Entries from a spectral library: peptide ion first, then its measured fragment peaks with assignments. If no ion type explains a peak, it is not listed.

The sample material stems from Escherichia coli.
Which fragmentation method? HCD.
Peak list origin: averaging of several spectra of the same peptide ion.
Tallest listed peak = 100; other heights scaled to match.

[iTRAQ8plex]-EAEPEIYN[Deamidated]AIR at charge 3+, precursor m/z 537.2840
102.0557:68 imm. E, 136.0764:69 imm. Y, 175.1199:67 y1, 305.2110:43 intact tag, 359.2421:89 y3, 434.2542:100 b1,
474.2698:53 y4, 505.2916:67 b2, 634.3346:79 b3, 637.3374:61 y5, 638.3314:23 y5+i, 750.4197:39 y6,
860.4328:28 b5, 879.4609:23 y7
Certainty: high

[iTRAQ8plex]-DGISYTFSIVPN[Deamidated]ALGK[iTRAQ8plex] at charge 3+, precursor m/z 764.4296
136.0766:60 imm. Y, 213.0883:34 int(PN[Deamidated]), 284.1255:28 int(PN[Deamidated]A), 305.2108:34 intact tag, 420.2393:30 b1, 451.3187:61 y1,
452.7756:76 y6^2, 477.2614:17 b2, 508.3402:49 y2, 590.3463:41 b3, 621.4253:30 y3, 659.3683:21 b4-H2O,
677.3794:33 b4, 692.4640:39 y4, 807.4914:29 y5, 840.4442:44 b5, 904.5444:100 y6, 923.4744:27 b6-H2O,
941.4922:30 b6, 1157.5828:65 b8-H2O, 1175.5923:28 b8
Certainty: high

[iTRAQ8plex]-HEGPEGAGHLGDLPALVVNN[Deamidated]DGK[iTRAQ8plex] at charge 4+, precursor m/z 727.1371
110.0725:54 imm. H, 141.1036:25 int(PA-CO), 169.0986:23 int(PA), 305.2119:33 intact tag, 442.2735:18 b1, 451.3195:30 y1,
487.9094:27 b12^3, 508.3411:61 y2, 525.6039:25 b13^3, 588.7910:34 b9^2, 623.3691:37 y3, 731.3596:100 b12^2,
738.3951:19 y4, 787.9034:74 b13^2, 836.4272:29 b14^2, 852.4407:45 y5, 871.9484:69 b15^2, 928.4916:22 b16^2
Certainty: high

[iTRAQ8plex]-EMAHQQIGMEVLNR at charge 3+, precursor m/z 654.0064
101.0718:17 imm. Q, 104.0537:6 imm. M, 110.0721:100 imm. H, 175.1199:19 y1, 305.2101:9 intact tag, 387.1994:12 b4^2,
434.2539:16 b1, 451.2290:19 b5^2, 501.3191:7 y4, 515.2590:12 b6^2, 565.2962:16 b2, 608.3379:5 a3,
636.3335:32 b3, 745.3981:6 a4, 773.3928:10 b4, 818.4233:28 y7, 931.5084:14 y8, 1059.5637:10 y9
Certainty: high

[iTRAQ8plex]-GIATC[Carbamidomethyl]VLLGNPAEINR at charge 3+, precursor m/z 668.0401
133.0442:39 imm. C(cam), 141.1036:15 int(PA-CO), 169.0986:17 int(PA), 175.1205:32 y1, 272.1377:14 y2-NH3, 289.1646:13 y2,
298.1423:26 int(PAE), 362.2337:37 b1, 402.2495:22 y3, 447.3243:15 a2, 475.3194:62 b2, 531.2936:16 y4,
546.3574:45 b3, 602.3310:17 y5, 629.3955:26 b4-H2O, 647.4064:22 b4, 682.3592:10 y6-NH3, 699.3847:69 y6,
779.4476:12 a5, 807.4377:62 b5, 813.4288:20 y7, 853.4255:9 y8-NH3, 870.4507:100 y8, 878.5114:11 a6,
906.5077:61 b6, 983.5359:42 y9, 1019.5919:25 b7, 1096.6200:18 y10
Certainty: high